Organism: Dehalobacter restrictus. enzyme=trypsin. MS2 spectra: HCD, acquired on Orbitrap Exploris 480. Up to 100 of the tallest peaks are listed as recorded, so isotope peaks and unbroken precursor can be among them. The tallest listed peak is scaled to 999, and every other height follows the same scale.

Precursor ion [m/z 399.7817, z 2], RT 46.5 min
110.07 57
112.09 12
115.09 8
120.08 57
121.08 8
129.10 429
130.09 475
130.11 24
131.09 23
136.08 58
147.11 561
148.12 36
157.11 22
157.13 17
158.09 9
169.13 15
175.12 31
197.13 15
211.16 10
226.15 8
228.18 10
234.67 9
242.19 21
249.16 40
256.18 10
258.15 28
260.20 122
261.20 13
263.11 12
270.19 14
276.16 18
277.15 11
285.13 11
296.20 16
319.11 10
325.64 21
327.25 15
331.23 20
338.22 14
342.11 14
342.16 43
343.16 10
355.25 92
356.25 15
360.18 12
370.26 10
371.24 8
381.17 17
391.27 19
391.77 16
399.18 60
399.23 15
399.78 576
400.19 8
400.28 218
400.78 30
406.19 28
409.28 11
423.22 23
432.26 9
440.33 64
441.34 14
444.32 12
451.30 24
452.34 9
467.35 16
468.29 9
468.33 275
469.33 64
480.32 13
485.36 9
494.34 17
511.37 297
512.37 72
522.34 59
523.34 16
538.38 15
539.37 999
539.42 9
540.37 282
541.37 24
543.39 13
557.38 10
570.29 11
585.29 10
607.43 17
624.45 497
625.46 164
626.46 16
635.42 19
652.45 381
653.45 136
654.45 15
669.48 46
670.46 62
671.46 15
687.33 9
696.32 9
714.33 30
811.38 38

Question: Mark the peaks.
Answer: 112.09 is imm R-NH3 | 129.10 is y1-H2O | 130.09 is y1-NH3 | 130.11 is y1-H2O isotope | 131.09 is y1-NH3 isotope | 147.11 is y1 | 148.12 is y1 isotope | 226.15 is b4-NH3++ | 228.18 is a2 | 234.67 is b4++ | 242.19 is y2-H2O | 256.18 is b2 | 260.20 is y2 | 261.20 is y2 isotope | 270.19 is b5++ | 327.25 is a3 | 331.23 is y3 | 338.22 is b3-NH3 | 355.25 is b3 | 356.25 is b3 isotope | 391.27 is precursor-NH3++ | 391.77 is precursor-NH3++ isotope | 399.78 is precursor++ | 400.28 is precursor++ isotope | 400.78 is precursor++ 2nd isotope | 440.33 is a4 | 441.34 is a4 isotope | 444.32 is y4 | 451.30 is b4-NH3 | 468.33 is b4 | 469.33 is b4 isotope | 511.37 is a5 | 512.37 is a5 isotope | 522.34 is b5-NH3 | 523.34 is b5-NH3 isotope | 539.37 is b5 | 540.37 is b5 isotope | 541.37 is b5 2nd isotope | 543.39 is y5 | 624.45 is a6 | 625.46 is a6 isotope | 626.46 is a6 2nd isotope | 635.42 is b6-NH3 | 652.45 is b6 | 653.45 is b6 isotope | 654.45 is b6 2nd isotope

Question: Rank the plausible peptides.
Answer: RVVLALK
Probability: 0.99

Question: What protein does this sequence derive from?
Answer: RNA-binding protein KhpB (khpB, A0A857DMK8), residues 200 to 206.